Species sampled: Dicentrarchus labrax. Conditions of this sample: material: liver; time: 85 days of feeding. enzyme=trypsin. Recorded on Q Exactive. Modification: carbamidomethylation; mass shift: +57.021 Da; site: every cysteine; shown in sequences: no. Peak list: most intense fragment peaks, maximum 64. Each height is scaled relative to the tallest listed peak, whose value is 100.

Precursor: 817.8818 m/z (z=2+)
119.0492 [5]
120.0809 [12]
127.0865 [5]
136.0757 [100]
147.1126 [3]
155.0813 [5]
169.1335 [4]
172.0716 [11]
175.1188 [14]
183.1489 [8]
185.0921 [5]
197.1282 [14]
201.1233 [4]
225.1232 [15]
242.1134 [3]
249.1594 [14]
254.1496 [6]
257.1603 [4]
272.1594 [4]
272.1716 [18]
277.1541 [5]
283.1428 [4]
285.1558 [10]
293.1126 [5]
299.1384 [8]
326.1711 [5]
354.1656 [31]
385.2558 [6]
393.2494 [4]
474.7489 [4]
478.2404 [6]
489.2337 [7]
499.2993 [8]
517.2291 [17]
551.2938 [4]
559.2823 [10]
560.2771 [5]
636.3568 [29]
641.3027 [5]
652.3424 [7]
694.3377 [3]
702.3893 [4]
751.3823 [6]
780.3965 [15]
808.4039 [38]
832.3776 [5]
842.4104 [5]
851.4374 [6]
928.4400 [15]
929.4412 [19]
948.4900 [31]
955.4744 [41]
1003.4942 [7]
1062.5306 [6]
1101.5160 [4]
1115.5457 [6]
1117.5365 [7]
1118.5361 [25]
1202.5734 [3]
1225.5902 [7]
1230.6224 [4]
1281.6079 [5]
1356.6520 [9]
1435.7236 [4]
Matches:
#1 [Gln->pyro-Glu]-QIEYYFGDHNLPR (99%)
Elemental formula: C76H103N19O22
Monoisotopic mass: 1633.7525 Da
Mass error: -2.1 ppm
Intensity explained: 58%
Backbone bonds with an ion: 11 of 12
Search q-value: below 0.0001
From protein: Small RNA binding exonuclease protection factor La (ssb, A0A8C4IQ95)
Location: 18-30
Observed mass: 1633.749 Da
Labelled peaks: 136.0757 -> Imm-Y | 955.4744 -> y8 | 808.4039 -> y7 | 354.1656 -> b3 | 636.3568 -> y5 | 1118.5361 -> y9 | 272.1716 -> y2 | 517.2291 -> b4 | 225.1232 -> b2 | 175.1188 -> y1 | 197.1282 -> a2 | 120.0809 -> Imm-F | 499.2993 -> y4 | 489.2337 -> a4 | 478.2404 -> y8++ | 751.3823 -> y6 | 385.2558 -> y3 | 293.1126 -> internal EY | 641.3027 -> y10++ | 1281.6079 -> y10 | 326.1711 -> a3 | 1101.5160 -> y9-NH3